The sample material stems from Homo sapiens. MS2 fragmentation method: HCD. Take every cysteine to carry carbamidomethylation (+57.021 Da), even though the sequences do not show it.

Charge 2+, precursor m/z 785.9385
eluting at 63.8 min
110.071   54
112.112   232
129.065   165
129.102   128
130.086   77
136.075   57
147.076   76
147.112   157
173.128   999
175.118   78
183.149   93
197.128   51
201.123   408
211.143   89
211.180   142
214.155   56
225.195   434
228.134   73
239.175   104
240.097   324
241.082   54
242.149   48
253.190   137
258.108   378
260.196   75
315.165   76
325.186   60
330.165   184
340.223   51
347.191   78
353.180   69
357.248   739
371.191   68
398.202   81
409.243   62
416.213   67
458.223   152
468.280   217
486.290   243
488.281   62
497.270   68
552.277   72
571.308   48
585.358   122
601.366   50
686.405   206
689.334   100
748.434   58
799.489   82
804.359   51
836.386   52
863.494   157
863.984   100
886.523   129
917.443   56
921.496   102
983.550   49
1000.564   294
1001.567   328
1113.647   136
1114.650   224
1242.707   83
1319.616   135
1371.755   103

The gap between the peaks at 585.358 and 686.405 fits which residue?
For a gap of 101.047, the match is threonine (T), with residue mass 101.048.

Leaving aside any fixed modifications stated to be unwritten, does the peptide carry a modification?
No, there is none to report.

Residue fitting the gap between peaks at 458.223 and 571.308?
The observed gap, 113.085, agrees with the residue mass of leucine or isoleucine (L/I), 113.084.

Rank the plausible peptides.
- SIEQINSLTVEPLK, probability 99%

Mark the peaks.
y1-18 (129.102); y1-17 (130.086); y1 (147.112); a2 (173.128); internal-PL-28 (183.149); b2 (201.123); internal-PL (211.143); internal-QI-28 (214.155); internal-IN (228.134); internal-EQ-18 (240.097); internal-QI (242.149); internal-EQ (258.108); y2 (260.196); internal-INS (315.165); b3 (330.165); y3-17 (340.223); internal-IEQ-18 (353.180); y3 (357.248); internal-IEQ (371.191); internal-NSLT (416.213); b4 (458.223); y4-18 (468.280); y4 (486.290); b5 (571.308); y5 (585.358); y6 (686.405); y7 (799.489); y8 (886.523); y9 (1000.564); y9 M+1 (1001.567); y10 (1113.647)

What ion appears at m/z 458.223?
The ion b4 gives the peak at m/z 458.223; it corresponds to the first 4 residues (SIEQ), charge 1+.

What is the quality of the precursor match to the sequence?
We calculate m/z 785.9380, so the error is +0.7 ppm.

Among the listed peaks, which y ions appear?
y1, y2, y3, y4, y5, y6, y7, y8, y9 and y10.